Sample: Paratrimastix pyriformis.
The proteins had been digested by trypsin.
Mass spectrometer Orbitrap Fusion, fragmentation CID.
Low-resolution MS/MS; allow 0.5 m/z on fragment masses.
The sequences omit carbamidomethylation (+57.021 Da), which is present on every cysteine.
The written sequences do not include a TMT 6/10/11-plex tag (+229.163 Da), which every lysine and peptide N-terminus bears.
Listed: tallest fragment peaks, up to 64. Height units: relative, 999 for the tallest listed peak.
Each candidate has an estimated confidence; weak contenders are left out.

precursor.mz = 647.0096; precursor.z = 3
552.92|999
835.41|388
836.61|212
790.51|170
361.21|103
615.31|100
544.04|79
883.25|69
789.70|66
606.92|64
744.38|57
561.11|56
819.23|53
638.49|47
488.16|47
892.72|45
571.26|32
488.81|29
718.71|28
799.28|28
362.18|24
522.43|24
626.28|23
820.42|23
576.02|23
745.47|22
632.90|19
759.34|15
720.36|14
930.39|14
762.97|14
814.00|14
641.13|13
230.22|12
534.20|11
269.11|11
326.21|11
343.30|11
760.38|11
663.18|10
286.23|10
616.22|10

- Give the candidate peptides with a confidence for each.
  LTYLDERPVFDGER, probability 0.99

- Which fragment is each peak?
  {"y3": 361.21, "y3 isotope": 362.18, "y8^2+": 488.16, "y9^2+": 552.92, "y7": 819.23, "y7 isotope": 820.42, "b5": 835.41}

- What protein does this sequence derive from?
  Outer arm dynein light chain 1 (PAPYR_8653, A0ABQ8UEB2), residues 214 to 227.

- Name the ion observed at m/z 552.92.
  Ion: y9^2+. m/z: 552.92. Corresponds to the last 9 residues (ERPVFDGER), charge 2+.

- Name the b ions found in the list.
  b5.